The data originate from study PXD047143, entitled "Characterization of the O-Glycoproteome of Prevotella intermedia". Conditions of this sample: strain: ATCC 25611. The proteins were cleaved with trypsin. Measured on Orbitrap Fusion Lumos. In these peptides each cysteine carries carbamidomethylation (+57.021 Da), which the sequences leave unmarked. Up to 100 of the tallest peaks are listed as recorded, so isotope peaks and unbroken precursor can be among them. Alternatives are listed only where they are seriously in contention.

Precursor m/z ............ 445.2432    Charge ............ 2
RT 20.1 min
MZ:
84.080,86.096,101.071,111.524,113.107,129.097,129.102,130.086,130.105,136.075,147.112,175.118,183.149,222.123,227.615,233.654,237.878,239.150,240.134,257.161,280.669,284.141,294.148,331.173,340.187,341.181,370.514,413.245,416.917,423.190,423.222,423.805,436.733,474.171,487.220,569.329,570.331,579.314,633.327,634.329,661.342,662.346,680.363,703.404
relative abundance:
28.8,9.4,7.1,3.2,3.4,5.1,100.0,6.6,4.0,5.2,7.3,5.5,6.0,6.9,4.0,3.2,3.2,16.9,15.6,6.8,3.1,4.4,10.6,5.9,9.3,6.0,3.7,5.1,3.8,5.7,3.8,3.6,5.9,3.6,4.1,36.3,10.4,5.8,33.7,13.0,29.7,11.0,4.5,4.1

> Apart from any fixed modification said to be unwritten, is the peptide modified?
Yes, modified as follows: oxidation on M6.

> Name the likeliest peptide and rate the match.
KQPIEM(+15.99)K, 99%

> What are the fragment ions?
y1 147.112
y2 294.148
y3 423.190
y5 633.327
b2 257.161
y1-H2O 129.102
y1-NH3 130.086
y5-CH4SO 569.329
b2-H2O 239.150
b2-NH3 240.134
b5-NH3 579.314
precursor-CH4SO^2 413.245
precursor-NH3^2 436.733
internal PIE 340.187
internal PIEM(+15.99) 487.220
imm K-NH3 84.080
imm L/I 86.096
imm Q 101.071
y1-H2O M+1 130.105
y5-CH4SO M+1 570.331
y5 M+1 634.329